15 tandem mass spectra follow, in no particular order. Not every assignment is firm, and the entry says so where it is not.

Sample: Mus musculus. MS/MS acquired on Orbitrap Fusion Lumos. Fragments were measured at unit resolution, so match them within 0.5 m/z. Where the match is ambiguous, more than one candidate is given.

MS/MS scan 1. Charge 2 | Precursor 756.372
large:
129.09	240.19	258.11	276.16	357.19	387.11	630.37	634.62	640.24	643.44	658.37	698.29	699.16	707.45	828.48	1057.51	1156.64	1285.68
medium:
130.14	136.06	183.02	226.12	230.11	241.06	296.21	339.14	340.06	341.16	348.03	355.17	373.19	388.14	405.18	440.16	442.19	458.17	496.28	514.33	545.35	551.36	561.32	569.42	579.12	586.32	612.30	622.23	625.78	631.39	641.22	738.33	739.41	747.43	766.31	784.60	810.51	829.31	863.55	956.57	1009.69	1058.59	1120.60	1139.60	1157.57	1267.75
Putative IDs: unknown

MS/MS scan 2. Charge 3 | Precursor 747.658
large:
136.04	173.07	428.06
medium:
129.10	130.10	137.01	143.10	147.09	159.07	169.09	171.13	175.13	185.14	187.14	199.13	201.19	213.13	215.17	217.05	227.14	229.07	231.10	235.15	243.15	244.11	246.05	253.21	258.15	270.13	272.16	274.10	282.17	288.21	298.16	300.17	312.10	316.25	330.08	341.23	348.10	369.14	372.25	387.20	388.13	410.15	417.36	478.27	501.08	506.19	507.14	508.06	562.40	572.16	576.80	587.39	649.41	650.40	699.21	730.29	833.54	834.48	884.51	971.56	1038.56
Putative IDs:
1. VSIASEVESTAS[+79.9663]S[+79.9663]PSSSSLQK [outside chance]
2. VSIASEVEST[+79.9663]ASS[+79.9663]PSSSSLQK [outside chance]
3. VSIASEVES[+79.9663]TASS[+79.9663]PSSSSLQK [outside chance]
Annotation, taking the likeliest candidate: y1-H2O 129.10 | y1-NH3 130.10 | y1 147.09 | a2 159.07 | b2-H2O 169.09 | b2 187.14 | y2-NH3 258.15 | a3 272.16 | b3-H2O 282.17 | b3 300.17 | y3 388.13 | y8++ 417.36 | y5 562.40 | y6 649.41 | y8 833.54 | y8 M+1 834.48 | y18++ 971.56

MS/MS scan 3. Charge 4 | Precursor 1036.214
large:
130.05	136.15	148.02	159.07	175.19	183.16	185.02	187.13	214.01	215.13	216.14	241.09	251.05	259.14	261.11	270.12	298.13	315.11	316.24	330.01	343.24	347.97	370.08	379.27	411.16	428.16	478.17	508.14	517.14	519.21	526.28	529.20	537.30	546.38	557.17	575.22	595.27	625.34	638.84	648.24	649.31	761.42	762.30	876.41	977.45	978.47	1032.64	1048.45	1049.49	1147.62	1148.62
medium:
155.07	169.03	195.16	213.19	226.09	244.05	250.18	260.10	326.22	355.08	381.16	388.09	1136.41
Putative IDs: no confident match

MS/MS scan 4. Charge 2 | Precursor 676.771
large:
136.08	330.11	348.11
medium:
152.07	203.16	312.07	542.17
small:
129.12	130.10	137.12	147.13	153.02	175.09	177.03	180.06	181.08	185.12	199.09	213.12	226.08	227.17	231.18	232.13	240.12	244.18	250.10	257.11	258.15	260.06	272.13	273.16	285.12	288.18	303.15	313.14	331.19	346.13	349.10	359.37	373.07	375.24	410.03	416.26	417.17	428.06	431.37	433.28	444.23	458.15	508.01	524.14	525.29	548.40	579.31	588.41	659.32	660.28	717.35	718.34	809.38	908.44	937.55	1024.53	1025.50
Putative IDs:
1. TESGYGSES[+79.9663]SLR [uncertain]
2. TESGYGSESS[+79.9663]LR [uncertain]
Organism: Mus musculus
Annotation, taking the likeliest candidate: immonium Y 136.08 | y1 175.09 | a2 203.16 | b2 231.18 | y4-H3PO4 444.23 | y4-H2O 524.14 | y4 542.17 | y7-H3PO4 717.35 | y7-H3PO4 M+1 718.34 | y10-H3PO4 1024.53 | y10-H3PO4 M+1 1025.50

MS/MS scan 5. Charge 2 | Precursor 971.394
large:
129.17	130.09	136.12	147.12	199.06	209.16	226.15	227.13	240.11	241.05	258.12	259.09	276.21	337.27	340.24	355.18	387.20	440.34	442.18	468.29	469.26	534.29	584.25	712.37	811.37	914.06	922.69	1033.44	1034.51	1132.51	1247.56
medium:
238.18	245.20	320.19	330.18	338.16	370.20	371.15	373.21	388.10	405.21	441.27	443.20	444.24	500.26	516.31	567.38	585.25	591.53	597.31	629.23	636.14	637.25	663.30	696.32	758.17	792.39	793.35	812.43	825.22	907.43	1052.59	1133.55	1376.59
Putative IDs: unknown

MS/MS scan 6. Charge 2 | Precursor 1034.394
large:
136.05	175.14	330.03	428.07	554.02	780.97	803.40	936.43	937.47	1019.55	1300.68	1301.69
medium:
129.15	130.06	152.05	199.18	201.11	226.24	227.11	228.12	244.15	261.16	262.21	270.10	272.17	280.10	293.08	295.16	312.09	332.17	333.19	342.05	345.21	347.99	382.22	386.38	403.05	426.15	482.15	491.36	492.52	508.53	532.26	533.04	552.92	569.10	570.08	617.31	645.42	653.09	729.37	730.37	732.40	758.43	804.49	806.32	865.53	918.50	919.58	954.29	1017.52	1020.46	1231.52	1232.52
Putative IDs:
1. GSGTES[+79.9663]APS[+79.9663]DTDASLEVER [outside chance]
2. GSGT[+79.9663]ESAPS[+79.9663]DTDASLEVER [outside chance]
3. GS[+79.9663]GTESAPS[+79.9663]DTDASLEVER [outside chance]
4. GSGT[+79.9663]ES[+79.9663]APSDTDASLEVER [outside chance]
Organism: Mus musculus
Annotation, taking the likeliest candidate: y1 175.14 | y4 532.26 | y5 645.42 | y6 732.40 | y7 803.40 | y7 M+1 804.49 | y8 918.50 | y9 1019.55 | y9 M+1 1020.46 | y12-H3PO4 1300.68

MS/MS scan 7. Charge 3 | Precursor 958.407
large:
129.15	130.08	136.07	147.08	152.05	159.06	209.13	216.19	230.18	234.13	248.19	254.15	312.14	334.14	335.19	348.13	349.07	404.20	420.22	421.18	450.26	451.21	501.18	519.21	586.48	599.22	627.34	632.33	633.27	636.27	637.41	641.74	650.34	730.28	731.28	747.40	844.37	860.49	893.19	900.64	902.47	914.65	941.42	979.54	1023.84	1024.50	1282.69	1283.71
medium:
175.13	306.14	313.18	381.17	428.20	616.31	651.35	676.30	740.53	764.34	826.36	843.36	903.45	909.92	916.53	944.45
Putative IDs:
1. RPPS[+79.9663]PDPNTKVS[+79.9663]EEAESQQWDTSK [probable]
2. RPPS[+79.9663]PDPNT[+79.9663]KVSEEAESQQWDTSK [outside chance]
3. RPPS[+79.9663]PDPNTKVSEEAES[+79.9663]QQWDTSK [outside chance]
Chemical formula: C114H179N33O50P2
Calculated monoisotopic mass: 2872.1954 Da
Organism: Mus musculus
Annotation, taking the likeliest candidate: a1 or y1-H2O 129.15 | y1 147.08 | immonium W 159.06 | y2 234.13 | b2 254.15 | b3-NH3 334.14 | y3 335.19 | b4-H3PO4 420.22 | b4-H3PO4 M+1 421.18 | y4 450.26 | b4-NH3 501.18 | b11-H3PO4++ 586.48 | b6-H3PO4 or b16+++ 632.33 | y5 636.27 | y5 M+1 637.41 | b6 730.28 | b6 M+1 731.28 | y6 764.34 | b8-H3PO4 843.36 | b23+++ 909.92 | y15++ 916.53 | b8 941.42 | b9-H3PO4 944.45 | y8 979.54

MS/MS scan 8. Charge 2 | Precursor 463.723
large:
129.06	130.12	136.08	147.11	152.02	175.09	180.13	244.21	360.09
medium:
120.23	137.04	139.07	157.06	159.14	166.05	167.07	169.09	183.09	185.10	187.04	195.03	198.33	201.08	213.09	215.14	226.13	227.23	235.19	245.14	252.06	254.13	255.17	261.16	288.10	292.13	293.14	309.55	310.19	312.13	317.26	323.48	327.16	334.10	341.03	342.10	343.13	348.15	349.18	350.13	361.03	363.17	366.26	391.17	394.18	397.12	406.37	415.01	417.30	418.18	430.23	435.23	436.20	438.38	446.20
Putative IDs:
1. S[+79.9663]PSLAFPK [uncertain]
2. SPS[+79.9663]LAFPK [outside chance]
Organism: Mus musculus
Annotation, taking the likeliest candidate: immonium F 120.23 | y1 147.11 | b2-H3PO4 167.07 | y2 244.21 | b3-H3PO4 254.13 | b3-H2O 334.10 | y3 391.17

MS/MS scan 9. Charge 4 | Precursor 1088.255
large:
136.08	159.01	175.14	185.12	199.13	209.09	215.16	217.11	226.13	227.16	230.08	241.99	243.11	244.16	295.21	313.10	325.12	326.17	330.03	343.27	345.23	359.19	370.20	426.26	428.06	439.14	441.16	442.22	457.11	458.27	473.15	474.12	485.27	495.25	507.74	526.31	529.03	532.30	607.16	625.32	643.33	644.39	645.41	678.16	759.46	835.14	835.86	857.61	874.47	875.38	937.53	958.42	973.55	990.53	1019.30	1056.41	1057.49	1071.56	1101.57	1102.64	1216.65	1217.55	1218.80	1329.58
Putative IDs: no reliable match

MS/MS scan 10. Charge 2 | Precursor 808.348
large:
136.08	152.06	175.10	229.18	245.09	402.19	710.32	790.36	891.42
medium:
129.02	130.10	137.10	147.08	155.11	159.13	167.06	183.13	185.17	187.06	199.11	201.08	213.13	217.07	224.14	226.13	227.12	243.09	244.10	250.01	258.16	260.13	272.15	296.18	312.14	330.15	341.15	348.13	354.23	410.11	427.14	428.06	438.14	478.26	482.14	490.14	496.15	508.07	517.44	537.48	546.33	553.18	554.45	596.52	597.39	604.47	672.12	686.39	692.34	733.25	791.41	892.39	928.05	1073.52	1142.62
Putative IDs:
1. IDESS[+79.9663]LTGESDQVR [favoured]
2. IDES[+79.9663]SLTGESDQVR [outside chance]
Organism: Mus musculus
Annotation, taking the likeliest candidate: y1 175.10 | a2 201.08 | b2 229.18 | a3 330.15 | y3 402.19 | b4-H2O 427.14 | y4 517.44 | y5 604.47 | y6 733.25 | y7 790.36 | y7 M+1 791.41 | y8 891.42 | y8 M+1 892.39 | y10-H3PO4 1073.52

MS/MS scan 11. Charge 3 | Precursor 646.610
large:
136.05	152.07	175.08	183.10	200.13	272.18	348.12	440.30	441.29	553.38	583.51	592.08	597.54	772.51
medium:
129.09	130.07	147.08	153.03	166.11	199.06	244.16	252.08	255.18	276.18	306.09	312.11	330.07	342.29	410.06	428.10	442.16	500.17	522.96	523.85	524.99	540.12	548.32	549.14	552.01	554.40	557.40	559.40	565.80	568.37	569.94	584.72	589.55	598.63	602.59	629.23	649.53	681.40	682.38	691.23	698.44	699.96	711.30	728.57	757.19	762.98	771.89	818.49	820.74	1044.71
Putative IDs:
1. AQSGTDS[+79.9663]S[+79.9663]PEHKIPAPR [uncertain]
2. AQS[+79.9663]GTDSS[+79.9663]PEHKIPAPR [outside chance]
3. AQSGT[+79.9663]DSS[+79.9663]PEHKIPAPR [outside chance]
Organism: Mus musculus
Annotation, taking the likeliest candidate: y1 175.08 | b2-NH3 183.10 | b2 200.13 | y2-NH3 255.18 | y2 272.18 | y4 440.30 | y4 M+1 441.29 | y9++ 522.96 | y5 553.38 | y5 M+1 554.40 | y10-H3PO4++ 557.40 | b7-H3PO4 or b11++ 629.23 | y6 681.40 | y12-H3PO4++ 698.44 | y7 818.49 | y9 1044.71

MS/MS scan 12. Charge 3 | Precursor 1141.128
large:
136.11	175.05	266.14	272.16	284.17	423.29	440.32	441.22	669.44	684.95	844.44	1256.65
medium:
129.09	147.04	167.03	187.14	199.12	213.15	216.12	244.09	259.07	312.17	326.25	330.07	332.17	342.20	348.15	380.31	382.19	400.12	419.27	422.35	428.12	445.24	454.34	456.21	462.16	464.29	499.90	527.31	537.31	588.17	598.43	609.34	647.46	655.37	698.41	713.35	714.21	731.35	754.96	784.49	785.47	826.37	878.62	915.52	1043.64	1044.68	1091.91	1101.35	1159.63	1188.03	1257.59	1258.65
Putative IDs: not identified

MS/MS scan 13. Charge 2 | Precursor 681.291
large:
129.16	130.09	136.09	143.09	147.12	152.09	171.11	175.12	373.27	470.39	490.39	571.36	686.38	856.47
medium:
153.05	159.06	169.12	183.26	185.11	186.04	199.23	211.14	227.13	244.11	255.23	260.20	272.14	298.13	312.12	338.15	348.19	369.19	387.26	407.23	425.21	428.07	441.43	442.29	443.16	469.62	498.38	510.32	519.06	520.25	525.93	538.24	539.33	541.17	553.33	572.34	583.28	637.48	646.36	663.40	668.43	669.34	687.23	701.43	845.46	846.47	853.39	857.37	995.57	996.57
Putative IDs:
1. VAGGS[+79.9663]GSES[+79.9663]PLLK [favoured]
2. VAGGS[+79.9663]GS[+79.9663]ESPLLK [outside chance]
3. VAGGSGS[+79.9663]ES[+79.9663]PLLK [outside chance]
Organism: Mus musculus
Annotation, taking the likeliest candidate: a2 143.09 | y1 147.12 | b2 171.11 | y2 260.20 | y3 373.27 | y4 470.39 | y5-H3PO4 or y9++ 539.33 | y5 637.48 | y6-H3PO4 668.43 | y7 853.39

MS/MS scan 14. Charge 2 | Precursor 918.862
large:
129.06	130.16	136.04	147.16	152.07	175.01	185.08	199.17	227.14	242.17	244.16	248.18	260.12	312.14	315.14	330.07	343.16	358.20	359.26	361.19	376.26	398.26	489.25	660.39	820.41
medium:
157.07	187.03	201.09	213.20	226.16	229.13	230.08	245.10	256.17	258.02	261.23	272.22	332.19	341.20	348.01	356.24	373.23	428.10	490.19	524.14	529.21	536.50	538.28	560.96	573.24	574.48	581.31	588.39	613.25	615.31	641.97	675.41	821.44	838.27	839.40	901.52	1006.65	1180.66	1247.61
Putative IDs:
1. DSGTMGSDS[+79.9663]DESVIQTK [uncertain]
2. DSGTMGS[+79.9663]DSDESVIQTK [outside chance]
3. DSGTMGSDSDES[+79.9663]VIQTK [outside chance]
Organism: Mus musculus
Annotation, taking the likeliest candidate: y1-H2O 129.06 | y1 147.16 | a2 175.01 | b2-H2O 185.08 | b3-H2O 242.17 | y2 248.18 | b3 260.12 | b4-H2O 343.16 | y3-H2O 358.20 | y3-NH3 359.26 | b4 361.19 | y3 376.26 | y4 489.25 | y5 588.39 | y6 675.41 | y8-H2O 901.52 | y12-H3PO4 1247.61

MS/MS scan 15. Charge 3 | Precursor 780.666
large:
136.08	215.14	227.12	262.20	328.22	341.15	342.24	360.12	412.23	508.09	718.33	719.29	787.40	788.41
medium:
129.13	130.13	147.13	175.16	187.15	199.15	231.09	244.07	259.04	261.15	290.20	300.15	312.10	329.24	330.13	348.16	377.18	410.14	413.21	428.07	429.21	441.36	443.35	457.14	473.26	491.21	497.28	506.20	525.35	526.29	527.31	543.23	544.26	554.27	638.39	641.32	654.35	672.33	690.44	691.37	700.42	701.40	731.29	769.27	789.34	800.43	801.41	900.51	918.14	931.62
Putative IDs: unidentified